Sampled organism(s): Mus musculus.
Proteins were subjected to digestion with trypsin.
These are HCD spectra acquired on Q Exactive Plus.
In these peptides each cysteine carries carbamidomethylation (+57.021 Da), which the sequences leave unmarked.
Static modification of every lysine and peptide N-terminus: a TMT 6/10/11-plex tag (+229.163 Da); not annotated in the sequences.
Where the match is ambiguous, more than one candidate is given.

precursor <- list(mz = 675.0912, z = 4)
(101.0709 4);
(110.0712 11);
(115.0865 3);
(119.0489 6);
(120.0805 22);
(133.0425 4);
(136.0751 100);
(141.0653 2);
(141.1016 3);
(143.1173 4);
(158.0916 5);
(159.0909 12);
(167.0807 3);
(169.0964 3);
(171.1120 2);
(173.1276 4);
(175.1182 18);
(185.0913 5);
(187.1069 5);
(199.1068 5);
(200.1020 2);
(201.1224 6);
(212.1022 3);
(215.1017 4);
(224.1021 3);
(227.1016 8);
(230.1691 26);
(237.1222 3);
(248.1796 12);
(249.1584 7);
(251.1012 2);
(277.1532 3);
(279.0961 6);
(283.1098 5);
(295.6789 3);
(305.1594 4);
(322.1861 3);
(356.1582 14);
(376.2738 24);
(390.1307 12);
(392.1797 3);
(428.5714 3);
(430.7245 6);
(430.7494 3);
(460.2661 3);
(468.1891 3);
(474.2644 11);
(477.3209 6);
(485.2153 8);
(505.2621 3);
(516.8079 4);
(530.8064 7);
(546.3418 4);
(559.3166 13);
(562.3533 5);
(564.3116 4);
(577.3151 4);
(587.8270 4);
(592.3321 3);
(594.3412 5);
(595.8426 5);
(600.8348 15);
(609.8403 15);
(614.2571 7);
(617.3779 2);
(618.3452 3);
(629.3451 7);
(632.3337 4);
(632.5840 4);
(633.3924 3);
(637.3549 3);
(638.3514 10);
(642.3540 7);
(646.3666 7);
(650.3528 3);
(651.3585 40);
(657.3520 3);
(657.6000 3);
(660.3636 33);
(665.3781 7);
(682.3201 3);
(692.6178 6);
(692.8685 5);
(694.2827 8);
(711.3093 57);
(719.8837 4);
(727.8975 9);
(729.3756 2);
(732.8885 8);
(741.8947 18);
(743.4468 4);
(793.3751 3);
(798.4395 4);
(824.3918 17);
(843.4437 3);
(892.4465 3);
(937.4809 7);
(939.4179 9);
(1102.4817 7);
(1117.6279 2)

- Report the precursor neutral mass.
  (m/z − 1.00728) × 4 = 2696.336 Da.

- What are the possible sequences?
  #1 RFQAQSLGTTYIYDIPEM[+31.9898]FR 90%

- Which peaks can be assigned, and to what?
  immonium Q = 101.0709; immonium F = 120.0805; immonium Y = 136.0751; internal-LG-CO = 143.1173; y_1-NH3 = 158.0916; internal-LG = 171.1120; internal-SL-CO = 173.1276; y_1 = 175.1182; internal-PE-CO = 199.1068; internal-QA = 200.1020; internal-SL = 201.1224; internal-PE = 227.1016; whole tag = 230.1691; internal-YI-CO = 249.1584; internal-YD-CO = 251.1012; internal-YI = 277.1532; internal-YD = 279.0961; y_2-NH3 = 305.1594; y_2 = 322.1861; y_5^2+ = 356.1582; internal-PEM[+31.9898] = 390.1307; internal-IYD = 392.1797; b_5^2+ = 430.7494; y_3-NH3 = 468.1891; b_6^2+ = 474.2644; y_3 = 485.2153; internal-IYDI = 505.2621; b_7^2+ = 530.8064; b_8^2+ = 559.3166; b_9-H2O^2+ = 600.8348; b_9^2+ = 609.8403; y_4 = 614.2571; b_10-H2O^2+ = 651.3585; b_10^2+ = 660.3636; y_5-NH3 = 694.2827; y_5 = 711.3093; b_11-H2O^2+ = 732.8885; b_11^2+ = 741.8947; b_12^2+ = 798.4395; y_6 = 824.3918; b_14^2+ = 937.4809; y_7 = 939.4179; y_8 = 1102.4817; b_8 = 1117.6279

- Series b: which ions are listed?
  b5, b6, b7, b8, b9, b10, b11, b12 and b14.